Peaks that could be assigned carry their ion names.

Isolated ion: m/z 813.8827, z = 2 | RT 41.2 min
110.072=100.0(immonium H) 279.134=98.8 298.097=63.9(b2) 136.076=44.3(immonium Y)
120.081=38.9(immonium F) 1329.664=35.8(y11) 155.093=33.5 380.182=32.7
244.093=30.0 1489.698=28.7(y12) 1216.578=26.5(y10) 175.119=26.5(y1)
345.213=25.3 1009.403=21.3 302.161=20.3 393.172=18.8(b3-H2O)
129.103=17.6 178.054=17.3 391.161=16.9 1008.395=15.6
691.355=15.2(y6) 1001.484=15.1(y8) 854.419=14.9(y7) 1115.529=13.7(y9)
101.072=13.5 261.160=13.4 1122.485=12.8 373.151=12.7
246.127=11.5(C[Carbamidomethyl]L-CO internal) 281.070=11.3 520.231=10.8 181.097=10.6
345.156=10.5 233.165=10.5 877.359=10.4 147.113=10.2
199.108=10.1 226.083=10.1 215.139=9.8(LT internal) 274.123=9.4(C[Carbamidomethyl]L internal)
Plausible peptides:
#1 HC[Carbamidomethyl]LTNFYGMNLTR [99%]
Mods: carbamidomethylation on C2
Molecular formula: C70H107N21O20S2
Calculated mass: 1625.7443 Da
Precursor error: +4.0 ppm
Intensity explained: 50%

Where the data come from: Source organism: Macrostomum lignano. Sample conditions: strain: DV1; material: tail tissue; extract: deglycosylated. Proteins were cut into peptides with trypsin. The mass spectrometer used was Q Exactive, with HCD as the fragmentation method.